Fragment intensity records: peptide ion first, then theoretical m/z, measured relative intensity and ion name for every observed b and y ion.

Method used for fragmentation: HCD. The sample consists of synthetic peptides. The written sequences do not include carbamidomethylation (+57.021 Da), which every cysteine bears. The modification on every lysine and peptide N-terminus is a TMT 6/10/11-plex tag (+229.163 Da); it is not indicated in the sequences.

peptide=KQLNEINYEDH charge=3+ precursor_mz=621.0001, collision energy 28
156.077:62 y(1)
271.104:36 y(2)
294.218:4 b(1)^2+
358.247:3 b(2)^2+
400.146:5 y(3)
414.789:7 b(3)^2+
471.810:7 b(4)^2+
536.332:27 b(5)^2+
563.210:3 y(4)
592.874:25 b(6)^2+
649.895:48 b(7)^2+
677.253:5 y(5)
715.487:1 b(2)
731.427:23 b(8)^2+
790.337:2 y(6)
795.948:45 b(9)^2+
853.462:100 b(10)^2+
1033.422:2 y(8)
1071.656:2 b(5)
1184.740:2 b(6)

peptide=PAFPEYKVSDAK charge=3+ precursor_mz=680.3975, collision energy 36
327.223:2 b(1)
376.276:15 y(1)
398.260:53 b(2)
447.313:88 y(2)
545.328:65 b(3)
553.353:7 y(6)^2+
562.340:10 y(3)
634.884:31 y(7)^2+
642.381:2 b(4)
646.376:28 b(7)^2+
649.372:36 y(4)
695.910:17 b(8)^2+
699.406:3 y(8)^2+
739.426:7 b(9)^2+
747.932:100 y(9)^2+
748.440:85 y(5)
771.424:17 b(5)
796.940:61 b(10)^2+
821.466:32 y(10)^2+
832.458:6 b(11)^2+
856.985:12 y(11)^2+
1105.698:4 y(6)
1268.761:4 y(7)
1397.804:2 y(8)
1494.857:13 y(9)
1712.962:2 y(11)

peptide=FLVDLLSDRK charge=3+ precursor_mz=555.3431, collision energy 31
266.692:35 y(2)^2+
324.206:2 y(3)^2+
367.722:2 y(4)^2+
376.276:4 y(1)
377.239:5 b(1)
424.264:1 y(5)^2+
480.806:100 y(6)^2+
490.323:4 b(2)
532.377:1 y(2)
538.319:2 y(7)^2+
587.853:3 y(8)^2+
589.391:3 b(3)
644.395:7 y(9)^2+
704.418:44 b(4)
817.502:8 b(5)
930.586:2 b(6)
1132.645:7 b(8)

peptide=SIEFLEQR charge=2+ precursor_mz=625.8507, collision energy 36
175.119:46 y(1)
303.178:100 y(2)
317.202:26 b(1)
430.286:17 b(2)
432.220:4 y(3)
545.304:5 y(4)
559.329:60 b(3)
692.373:25 y(5)
706.397:78 b(4)
819.481:49 b(5)
821.415:14 y(6)
934.499:14 y(7)
948.524:50 b(6)
1076.583:13 b(7)

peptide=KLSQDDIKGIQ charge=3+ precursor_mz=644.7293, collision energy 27
147.076:29 y(1)
260.160:3 y(2)
294.218:9 b(1)^2+
350.760:12 b(2)^2+
394.276:21 b(3)^2+
458.305:15 b(4)^2+
515.818:97 b(5)^2+
573.332:100 b(6)^2+
629.874:24 b(7)^2+
674.440:21 y(4)
787.524:32 y(5)
808.503:9 b(8)^2+
837.014:3 b(9)^2+
893.556:24 b(10)^2+
902.551:24 y(6)
1017.578:9 y(7)
1145.636:6 y(8)
1232.668:3 y(9)

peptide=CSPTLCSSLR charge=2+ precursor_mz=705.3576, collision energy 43
175.119:100 y(1)
288.203:11 y(2)
375.235:10 y(3)
390.201:53 b(1)
462.267:16 y(4)
477.233:36 b(2)
622.298:10 y(5)
675.333:48 b(4)
788.417:25 b(5)
933.482:22 y(8)
1020.514:17 y(9)

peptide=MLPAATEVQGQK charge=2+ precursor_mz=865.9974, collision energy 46
361.211:100 b(1)
376.276:28 y(1)
474.295:37 b(2)
504.334:6 y(2)
561.356:15 y(3)
571.348:3 b(3)
629.354:6 y(10)^2+
642.385:11 b(4)
689.414:6 y(4)
713.422:4 b(5)
788.483:5 y(5)
943.512:3 b(7)

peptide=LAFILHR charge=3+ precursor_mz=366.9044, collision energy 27
156.593:2 y(2)^2+
175.119:5 y(1)
213.135:23 y(3)^2+
269.677:12 y(4)^2+
312.178:16 y(2)
343.211:3 y(5)^2+
343.254:18 b(1)
378.729:1 y(6)^2+
414.291:87 b(2)
425.262:100 y(3)
538.346:36 y(4)
561.360:81 b(3)
674.444:10 b(4)
685.414:4 y(5)
756.452:3 y(6)

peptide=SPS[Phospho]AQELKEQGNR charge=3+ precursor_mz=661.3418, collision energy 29
175.119:39 y(1)
317.202:73 b(1)
346.183:7 y(3)
474.242:38 y(4)
480.775:8 y(6)^2+
537.317:56 y(7)^2+
601.838:15 y(8)^2+
603.284:13 y(5)
665.867:21 y(9)^2+
690.370:8 b(8)^2+
701.386:100 y(10)^2+
754.892:14 b(9)^2+
818.921:8 b(10)^2+
833.412:12 y(12)^2+
847.432:7 b(11)^2+
904.453:7 b(12)^2+
909.392:6 b(6)

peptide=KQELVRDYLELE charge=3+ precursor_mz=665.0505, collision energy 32
148.060:49 y(1)
261.145:47 y(2)
294.218:14 b(1)^2+
358.247:8 b(2)^2+
390.187:2 y(3)
422.768:24 b(3)^2+
479.310:10 b(4)^2+
528.845:10 b(5)^2+
587.428:2 b(1)
606.895:4 b(6)^2+
664.409:35 b(7)^2+
745.940:14 b(8)^2+
802.482:26 b(9)^2+
867.004:100 b(10)^2+
923.546:14 b(11)^2+
1036.531:2 y(8)
1149.615:4 y(9)

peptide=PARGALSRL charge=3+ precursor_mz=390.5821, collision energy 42
132.102:15 y(1)
277.684:27 b(3)^2+
288.203:6 y(2)
306.195:18 b(4)^2+
327.223:8 b(1)
341.714:38 b(5)^2+
375.235:100 y(3)
398.260:98 b(2)
422.262:6 y(8)^2+
488.319:40 y(4)
559.356:14 y(5)
611.383:9 b(4)
616.378:56 y(6)
682.420:9 b(5)
882.536:3 b(7)

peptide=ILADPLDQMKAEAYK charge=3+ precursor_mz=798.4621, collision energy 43
343.254:100 b(1)
376.276:38 y(1)
456.338:46 b(2)
527.375:21 b(3)
539.339:17 y(2)
584.361:3 y(6)^2+
610.376:18 y(3)
642.402:80 b(4)
649.881:4 y(7)^2+
713.910:10 y(8)^2+
739.419:10 y(4)
771.424:3 y(9)^2+
810.456:15 y(5)
827.984:2 b(11)^2+
852.539:2 b(6)
876.492:16 y(11)^2+
892.505:2 b(12)^2+
934.005:1 y(12)^2+
967.566:8 b(7)
1026.066:1 y(14)^2+
1095.625:2 b(8)
1167.714:3 y(6)
1226.665:1 b(9)

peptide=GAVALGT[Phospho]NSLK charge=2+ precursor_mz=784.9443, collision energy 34
287.192:24 b(1)
358.229:73 b(2)
376.276:99 y(1)
457.297:91 b(3)
489.360:28 y(2)
528.334:100 b(4)
576.392:22 y(3)
641.418:57 b(5)
690.435:47 y(4)
698.440:23 b(6)
1041.554:3 y(7)